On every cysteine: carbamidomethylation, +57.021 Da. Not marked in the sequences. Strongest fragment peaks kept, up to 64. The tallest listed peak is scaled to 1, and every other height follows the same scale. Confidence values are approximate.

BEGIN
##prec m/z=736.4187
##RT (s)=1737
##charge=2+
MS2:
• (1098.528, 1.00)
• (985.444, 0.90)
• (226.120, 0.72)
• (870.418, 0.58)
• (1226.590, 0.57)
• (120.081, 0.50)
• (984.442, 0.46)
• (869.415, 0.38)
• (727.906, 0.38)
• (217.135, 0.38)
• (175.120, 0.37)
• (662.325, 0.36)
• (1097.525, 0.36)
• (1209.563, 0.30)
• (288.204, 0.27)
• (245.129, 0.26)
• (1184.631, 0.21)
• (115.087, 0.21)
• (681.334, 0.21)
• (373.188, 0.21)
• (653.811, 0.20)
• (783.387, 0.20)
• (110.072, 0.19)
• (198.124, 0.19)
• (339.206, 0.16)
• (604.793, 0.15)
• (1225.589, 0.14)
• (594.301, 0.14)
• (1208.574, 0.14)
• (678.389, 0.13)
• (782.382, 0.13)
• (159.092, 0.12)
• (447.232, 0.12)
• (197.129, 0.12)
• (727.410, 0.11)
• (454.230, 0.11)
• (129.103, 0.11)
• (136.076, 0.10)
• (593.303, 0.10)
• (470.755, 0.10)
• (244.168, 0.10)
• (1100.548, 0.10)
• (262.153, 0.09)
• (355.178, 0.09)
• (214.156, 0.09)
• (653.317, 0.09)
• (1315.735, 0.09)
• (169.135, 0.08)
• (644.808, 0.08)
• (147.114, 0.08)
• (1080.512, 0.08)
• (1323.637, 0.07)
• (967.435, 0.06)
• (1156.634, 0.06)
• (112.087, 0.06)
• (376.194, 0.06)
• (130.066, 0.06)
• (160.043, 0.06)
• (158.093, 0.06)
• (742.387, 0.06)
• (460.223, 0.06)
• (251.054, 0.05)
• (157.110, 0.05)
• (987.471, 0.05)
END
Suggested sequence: RSEALQGLVTELR - 90%
Mods: none
Chemical formula: C62H110N20O21
Calculated mass: 1470.8154 Da
Explained intensity: 15%
Species: Homo sapiens
Residues the ladder does not order: S2-E3, A4-G7, L8-E11
Annotation: [(112.087, "Imm-R-NH3"), (157.110, "y1-H2O"), (158.093, "y1-NH3"), (175.120, "y1"), (288.204, "y2"), (355.178, "b3-H2O"), (373.188, "b3"), (727.410, "precursor-H2O^2"), (727.906, "precursor-NH3^2"), (742.387, "b7"), (1156.634, "a11"), (1184.631, "b11"), (1315.735, "y12")]
Likely interfering peptide: FPQLDSTSFANSR (2+, m/z 735.36): b2 245.129, y2 262.153, y3 376.194, y4 447.232, y5 594.301, y6 681.334, y7 782.382, y8 869.415, y9 984.442, y10 1097.525, y11 1225.589

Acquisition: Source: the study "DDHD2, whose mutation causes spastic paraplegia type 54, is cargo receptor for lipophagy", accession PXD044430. Source species: Homo sapiens. enzyme=trypsin. Acquisition: HCD on Orbitrap Fusion Lumos.